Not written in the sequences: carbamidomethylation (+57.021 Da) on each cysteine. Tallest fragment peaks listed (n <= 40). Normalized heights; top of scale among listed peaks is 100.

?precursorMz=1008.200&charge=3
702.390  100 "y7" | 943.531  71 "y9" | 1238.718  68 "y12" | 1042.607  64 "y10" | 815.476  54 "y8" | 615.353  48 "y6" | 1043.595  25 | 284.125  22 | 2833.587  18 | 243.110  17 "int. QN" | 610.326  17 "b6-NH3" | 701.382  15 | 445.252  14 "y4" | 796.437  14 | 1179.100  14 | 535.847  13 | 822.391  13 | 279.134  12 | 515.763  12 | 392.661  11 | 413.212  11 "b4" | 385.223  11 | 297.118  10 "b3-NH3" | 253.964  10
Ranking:
1) AQNVTLEAILQN(deam)ATSDNPVVQLSAVQAAR (confidence 0.30)
2) AQNVTLEAILQNATSDN(deam)PVVQLSAVQAAR (confidence 0.30)
3) AQNVTLEAILQ(deam)NATSDNPVVQLSAVQAAR (confidence 0.15)
4) AQN(deam)VTLEAILQNATSDNPVVQLSAVQAAR (confidence 0.05)
5) something else (confidence 0.20)
Protein match: Importin subunit alpha-4 (KPNA3, O00505); Organism: Homo sapiens; Measured neutral mass: 3021.578 Da

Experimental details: Sample: Homo sapiens. Sample details: material: colon mucosa biopsy (sigmoid); clinical group: healthy control; method: nanoLC C18, Q Exactive Plus, positive DDA, label-free. Cleaved with trypsin. The data were collected using HCD fragmentation.